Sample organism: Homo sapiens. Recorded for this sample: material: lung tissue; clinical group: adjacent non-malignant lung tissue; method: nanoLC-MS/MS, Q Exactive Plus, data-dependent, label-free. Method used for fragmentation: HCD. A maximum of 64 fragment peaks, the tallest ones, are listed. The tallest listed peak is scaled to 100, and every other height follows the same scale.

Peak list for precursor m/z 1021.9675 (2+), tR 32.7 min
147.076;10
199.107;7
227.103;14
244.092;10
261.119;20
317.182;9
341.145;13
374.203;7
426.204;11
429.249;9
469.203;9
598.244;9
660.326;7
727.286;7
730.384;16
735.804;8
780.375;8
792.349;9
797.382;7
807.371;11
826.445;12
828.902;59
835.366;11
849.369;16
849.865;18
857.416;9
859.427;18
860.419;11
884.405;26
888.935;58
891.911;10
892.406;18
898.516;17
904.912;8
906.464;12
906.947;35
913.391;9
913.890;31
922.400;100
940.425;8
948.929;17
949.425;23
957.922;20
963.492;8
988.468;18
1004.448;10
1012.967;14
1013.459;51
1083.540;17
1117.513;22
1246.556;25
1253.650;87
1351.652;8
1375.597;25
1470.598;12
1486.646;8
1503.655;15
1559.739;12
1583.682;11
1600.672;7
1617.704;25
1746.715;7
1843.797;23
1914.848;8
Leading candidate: KAPENQEEEEERAELNQ
Probability correct: 99%
Calculated mass: 2041.9189 Da | Precursor error: +0.8 ppm | Cleavages seen: 13 of 16 | Protein: Advanced glycosylation end product-specific receptor (AGER, Q15109) | Residues: 374-390 | Precursor neutral mass: 2041.920 Da
What each peak is:
147.08,y1+
199.11,internal PE-CO
227.10,internal PE
244.09,y2-NH3+
261.12,y2+
341.15,internal PEN
374.20,y3+
469.20,internal PENQ
598.24,internal PENQE
727.29,internal PENQEE
730.38,y6+
797.38,b7+
835.37,b14++
859.43,y7+
891.91,b15++
892.41,b15++ isotope
913.39,y15-H2O++
913.89,y15-NH3++
922.40,y15++
940.43,b16-NH3++
948.93,b16++
949.43,b16++ isotope
957.92,y16++
988.47,y8+
1012.97,prec-H2O++
1013.46,prec-NH3++
1117.51,y9+
1246.56,y10+
1375.60,y11+
1503.66,y12+
1600.67,y13-NH3+
1617.70,y13+
1843.80,y15+
1914.85,y16+